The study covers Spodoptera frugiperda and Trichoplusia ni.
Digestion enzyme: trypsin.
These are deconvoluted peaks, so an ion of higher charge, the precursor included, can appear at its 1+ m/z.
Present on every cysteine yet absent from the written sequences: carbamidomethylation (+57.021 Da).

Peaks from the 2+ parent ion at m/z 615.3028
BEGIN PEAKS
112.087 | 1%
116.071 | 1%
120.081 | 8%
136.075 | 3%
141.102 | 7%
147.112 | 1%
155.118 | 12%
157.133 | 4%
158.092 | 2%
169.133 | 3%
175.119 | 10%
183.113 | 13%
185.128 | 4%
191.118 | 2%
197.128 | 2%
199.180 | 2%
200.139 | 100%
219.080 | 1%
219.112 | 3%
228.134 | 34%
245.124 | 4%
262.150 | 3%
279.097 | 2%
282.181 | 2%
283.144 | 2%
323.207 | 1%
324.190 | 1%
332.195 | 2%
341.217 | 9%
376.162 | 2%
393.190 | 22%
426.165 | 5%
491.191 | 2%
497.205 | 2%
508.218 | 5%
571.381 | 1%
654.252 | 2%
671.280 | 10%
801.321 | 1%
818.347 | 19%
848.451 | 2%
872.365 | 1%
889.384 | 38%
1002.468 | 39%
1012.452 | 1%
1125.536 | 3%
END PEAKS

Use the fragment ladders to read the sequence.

The 2+ precursor ion, m/z 615.3028, has neutral mass 1228.591 Da.

y ladder, starting at 19.018 for water plus a proton, read from the C-terminus:
y1 175.119: +156.101 = R
y2 262.150: +87.031 = S
y3 393.190: +131.040 = M
y4 508.218: +115.028 = D
y5 671.280: +163.062 = Y
y6 818.347: +147.067 = F
y7 889.384: +71.037 = A
y8 1002.468: +113.084 = L/I
MH+ exceeds the last y ion by 227.13, corresponding to a gap that may be A + R, or L/I + N, or Q + V (this step gives no order)

b series, read from the N-terminus, starting from a proton (1.007):
b2 228.134: +227.127 = a gap that may be A + R, or L/I + N, or Q + V (this step gives no order)
b3 341.217: +113.083 = L/I

Together the steps give [227.127 Da]LAFYDMSR, with each open stretch written as its mass. L = Leu or Ile.

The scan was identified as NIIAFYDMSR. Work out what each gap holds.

NI weighs 227.127, for the gap of 227.127.
Total: 1228.591 Da calculated, 1228.591 Da from the precursor.

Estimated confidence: 0.99
Marked peaks:
mz,ion
175.119,y1
262.150,y2
393.190,y3
508.218,y4
671.280,y5
818.347,y6
889.384,y7
1002.468,y8
228.134,b2
341.217,b3
158.092,y1-17
245.124,y2-17
376.162,y3-17
491.191,y4-17
654.252,y5-17
801.321,y6-17
872.365,y7-17
323.207,b3-18
324.190,b3-17
200.139,a2
157.133,IA-28 internal
185.128,IA internal
191.118,AF-28 internal
219.080,MS internal
219.112,AF internal
279.097,YD internal
332.195,IAF internal
426.165,FYD internal
497.205,AFYD internal
112.087,immonium R-17
120.081,immonium F
136.075,immonium Y